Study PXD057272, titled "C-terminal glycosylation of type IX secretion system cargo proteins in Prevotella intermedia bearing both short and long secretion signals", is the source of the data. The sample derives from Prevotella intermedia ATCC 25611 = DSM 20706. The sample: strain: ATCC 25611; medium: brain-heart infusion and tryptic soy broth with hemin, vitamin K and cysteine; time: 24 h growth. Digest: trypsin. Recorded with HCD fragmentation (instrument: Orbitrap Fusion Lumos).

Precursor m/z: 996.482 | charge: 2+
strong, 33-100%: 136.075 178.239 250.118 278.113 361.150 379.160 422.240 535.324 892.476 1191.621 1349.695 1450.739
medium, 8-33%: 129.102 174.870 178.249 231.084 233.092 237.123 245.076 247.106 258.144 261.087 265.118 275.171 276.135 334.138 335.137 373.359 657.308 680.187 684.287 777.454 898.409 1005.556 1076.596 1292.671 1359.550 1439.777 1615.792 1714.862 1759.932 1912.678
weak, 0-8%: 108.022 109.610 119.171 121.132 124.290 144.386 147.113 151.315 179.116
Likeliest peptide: NYTYTGTDAIDEIIFQK - 0.50; else NYTYTGTDAIDEILFQK - 0.50
Measured neutral mass: 1990.949 Da
Peak labels (best match): 129.102 = y1-18, 136.075 = Imm-Y, 147.113 = y1, 237.123 = int. YT-28, 245.076 = int. DE, 247.106 = int. YT-18, 250.118 = a2, 258.144 = y2-17, 261.087 = b2-17, 265.118 = int. YT, 275.171 = y2, 276.135 = int. FQ, 278.113 = b2, 361.150 = b3-18, 379.160 = b3, 422.240 = y3, 535.324 = y4, 777.454 = y6, 892.476 = y7, 1005.556 = y8, 1076.596 = y9, 1191.621 = y10, 1292.671 = y11, 1349.695 = y12, 1450.739 = y13, 1714.862 = y15